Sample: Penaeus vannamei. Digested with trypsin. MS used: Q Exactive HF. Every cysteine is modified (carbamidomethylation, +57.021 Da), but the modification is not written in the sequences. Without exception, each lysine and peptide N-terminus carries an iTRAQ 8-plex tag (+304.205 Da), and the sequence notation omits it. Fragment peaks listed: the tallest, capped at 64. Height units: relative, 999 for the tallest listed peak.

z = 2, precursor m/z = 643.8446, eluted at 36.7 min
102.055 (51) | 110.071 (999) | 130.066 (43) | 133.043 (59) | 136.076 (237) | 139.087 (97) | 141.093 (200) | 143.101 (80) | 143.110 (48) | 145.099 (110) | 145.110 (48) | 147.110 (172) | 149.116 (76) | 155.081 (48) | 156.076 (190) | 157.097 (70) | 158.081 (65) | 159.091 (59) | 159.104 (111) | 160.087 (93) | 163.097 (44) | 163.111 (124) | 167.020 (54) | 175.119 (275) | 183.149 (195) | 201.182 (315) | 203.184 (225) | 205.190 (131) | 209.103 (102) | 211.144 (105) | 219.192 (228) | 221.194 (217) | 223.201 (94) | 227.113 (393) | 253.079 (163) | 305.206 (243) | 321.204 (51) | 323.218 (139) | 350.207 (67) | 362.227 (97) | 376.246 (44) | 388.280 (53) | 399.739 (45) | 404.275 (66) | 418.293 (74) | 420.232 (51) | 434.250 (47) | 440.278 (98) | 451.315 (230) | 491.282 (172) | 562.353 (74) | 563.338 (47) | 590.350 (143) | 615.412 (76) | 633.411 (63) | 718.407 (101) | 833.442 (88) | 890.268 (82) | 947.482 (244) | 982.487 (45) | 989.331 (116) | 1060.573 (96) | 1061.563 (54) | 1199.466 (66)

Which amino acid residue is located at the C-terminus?
That is alanine (A).

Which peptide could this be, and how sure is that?
WVQDNIHA [almost certain]

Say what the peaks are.
imm(H) 110.071
imm(W) 159.091
y2-18 209.103
y2 227.113
b1 491.282
a2 562.353
b2 590.350
b3 718.407
b4 833.442
b5 947.482
b6 1060.573